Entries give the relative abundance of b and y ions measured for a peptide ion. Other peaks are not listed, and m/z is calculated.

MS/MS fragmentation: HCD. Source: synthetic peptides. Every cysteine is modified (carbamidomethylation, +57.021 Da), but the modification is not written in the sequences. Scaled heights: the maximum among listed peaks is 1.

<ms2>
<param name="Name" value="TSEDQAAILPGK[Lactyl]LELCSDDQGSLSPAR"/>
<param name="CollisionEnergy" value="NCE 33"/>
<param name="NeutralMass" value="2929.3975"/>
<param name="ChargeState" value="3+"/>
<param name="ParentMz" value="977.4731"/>
<mz_values>175.119 430.241 1132.523 930.464 816.373 1045.491 343.209 703.289 687.378 561.215</mz_values>
<intensity_values>1.000 0.872 0.569 0.512 0.480 0.432 0.389 0.293 0.278 0.250</intensity_values>
<assignment>"y1" "y4" "y11" "y9" "b8" "y10" "y3" "b7" "y7" "b5"</assignment>
</ms2>

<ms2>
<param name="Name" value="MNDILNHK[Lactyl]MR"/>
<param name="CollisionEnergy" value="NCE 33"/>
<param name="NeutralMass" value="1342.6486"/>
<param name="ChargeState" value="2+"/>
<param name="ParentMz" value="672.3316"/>
<mz_values>361.118 870.461 757.377 175.119 643.334 1098.572 983.545 246.091 506.276 1212.615 306.159 606.811 492.276 474.202 435.734</mz_values>
<intensity_values>1.000 0.873 0.800 0.535 0.443 0.352 0.274 0.268 0.239 0.165 0.132 0.104 0.100 0.093 0.063</intensity_values>
<assignment>"b3" "y6" "y5" "y1" "y4" "y8" "y7" "b2" "y3" "y9" "y2" "y9^2" "y7^2" "b4" "y6^2"</assignment>
</ms2>

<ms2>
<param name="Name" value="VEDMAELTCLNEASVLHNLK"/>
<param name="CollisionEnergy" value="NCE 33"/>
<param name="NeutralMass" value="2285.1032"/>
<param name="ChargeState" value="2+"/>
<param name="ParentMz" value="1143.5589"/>
<mz_values>344.145 147.113 229.118 511.299 1498.768 624.383 1397.721 1124.606 374.240 810.483 260.197</mz_values>
<intensity_values>1.000 0.879 0.521 0.517 0.446 0.395 0.364 0.362 0.270 0.269 0.241</intensity_values>
<assignment>"b3" "y1" "b2" "y4" "y13" "y5" "y12" "y10" "y3" "y7" "y2"</assignment>
</ms2>

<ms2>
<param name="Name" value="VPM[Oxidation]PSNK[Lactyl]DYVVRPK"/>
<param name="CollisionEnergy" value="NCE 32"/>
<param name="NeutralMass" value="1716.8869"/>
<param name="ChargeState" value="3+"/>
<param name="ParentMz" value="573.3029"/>
<mz_values>147.113 598.404 499.335 244.166 687.872 876.494 197.128 299.705 400.267 381.237 957.435 421.707 344.164 642.292 1374.738 250.171 595.830 438.751 809.917 538.809 441.217 1190.653 786.398 1120.498 639.346 1076.610</mz_values>
<intensity_values>1.000 0.577 0.547 0.527 0.388 0.277 0.245 0.208 0.207 0.165 0.137 0.088 0.085 0.069 0.050 0.046 0.036 0.035 0.034 0.032 0.031 0.022 0.014 0.014 0.012 0.012</intensity_values>
<assignment>"y1" "y5" "y4" "y2" "y11^2" "y7" "b2" "y5^2" "y3" "y6^2" "b8" "b7^2" "b3" "b6" "y11" "y4^2" "y9^2" "y7^2" "y13^2" "y8^2" "b4" "y9" "b13^2" "b9" "y10^2" "y8"</assignment>
</ms2>